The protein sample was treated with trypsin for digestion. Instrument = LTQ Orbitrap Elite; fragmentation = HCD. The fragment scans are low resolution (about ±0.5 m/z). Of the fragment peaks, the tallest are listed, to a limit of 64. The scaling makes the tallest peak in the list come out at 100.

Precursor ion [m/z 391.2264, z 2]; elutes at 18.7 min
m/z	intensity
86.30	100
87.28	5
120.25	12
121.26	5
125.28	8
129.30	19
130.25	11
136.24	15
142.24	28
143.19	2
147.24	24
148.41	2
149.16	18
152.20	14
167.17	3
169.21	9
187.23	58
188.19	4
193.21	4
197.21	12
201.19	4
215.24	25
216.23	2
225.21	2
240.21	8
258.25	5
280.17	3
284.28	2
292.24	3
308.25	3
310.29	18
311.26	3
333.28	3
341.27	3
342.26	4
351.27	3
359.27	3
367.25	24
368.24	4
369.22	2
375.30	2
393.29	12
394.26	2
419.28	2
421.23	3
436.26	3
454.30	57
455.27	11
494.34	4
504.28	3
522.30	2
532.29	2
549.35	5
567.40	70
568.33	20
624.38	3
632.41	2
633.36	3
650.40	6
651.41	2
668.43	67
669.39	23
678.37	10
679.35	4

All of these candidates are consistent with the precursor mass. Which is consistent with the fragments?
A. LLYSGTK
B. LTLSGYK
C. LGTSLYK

Answer: B
b and y ions matched: 2 for A, 8 for B and 4 for C.

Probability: 95%
Annotated peaks: 567.40 = y5, 668.43 = y6, 187.23 = a2, 454.30 = y4, 215.24 = b2, 367.25 = y3, 147.24 = y1, 669.39 = y6 13C, 568.33 = y5 13C, 310.29 = y2 or b3-H2O, 136.24 = imm. Y, 197.21 = b2-H2O, 455.27 = y4 13C, 650.40 = y6-H2O, 549.35 = y5-H2O, 368.24 = y3 13C, 436.26 = y4-H2O, 292.24 = y2-H2O